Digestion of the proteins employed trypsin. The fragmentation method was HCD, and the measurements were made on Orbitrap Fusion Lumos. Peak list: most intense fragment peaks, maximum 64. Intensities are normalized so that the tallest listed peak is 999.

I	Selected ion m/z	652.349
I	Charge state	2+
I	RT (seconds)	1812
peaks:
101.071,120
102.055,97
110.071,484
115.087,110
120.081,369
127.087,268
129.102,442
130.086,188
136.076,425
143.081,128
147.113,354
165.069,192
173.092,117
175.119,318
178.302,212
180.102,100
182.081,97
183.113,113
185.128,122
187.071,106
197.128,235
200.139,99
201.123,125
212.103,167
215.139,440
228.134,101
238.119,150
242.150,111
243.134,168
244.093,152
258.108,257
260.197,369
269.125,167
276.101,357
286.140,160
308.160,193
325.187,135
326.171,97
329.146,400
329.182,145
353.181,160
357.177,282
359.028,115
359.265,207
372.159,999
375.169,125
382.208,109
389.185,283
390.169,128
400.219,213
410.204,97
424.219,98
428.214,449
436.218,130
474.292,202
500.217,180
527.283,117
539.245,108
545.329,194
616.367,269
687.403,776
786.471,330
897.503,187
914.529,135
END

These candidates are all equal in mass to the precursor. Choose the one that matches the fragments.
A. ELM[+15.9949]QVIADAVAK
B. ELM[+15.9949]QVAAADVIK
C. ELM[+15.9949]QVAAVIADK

Answer: B
Match counts for b and y ions: 6 for A, 11 for B and 8 for C.

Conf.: 99%
Labelled peaks:
101.071 → Imm-Q
102.055 → a1
129.102 → y1-H2O
130.086 → y1-NH3
147.113 → y1
215.139 → a2
242.150 → VAA internal
243.134 → b2
258.108 → AAD internal
260.197 → y2
286.140 → ADV internal
326.171 → b3-CH4SO
329.146 → AAAD internal
357.177 → AADV internal
359.265 → y3
372.159 → b3-H2O
375.169 → M[+15.9949]QV internal
389.185 → LM[+15.9949]Q internal
390.169 → b3
474.292 → y4
500.217 → b4-H2O
545.329 → y5
616.367 → y6
687.403 → y7
786.471 → y8
897.503 → y9-NH3
914.529 → y9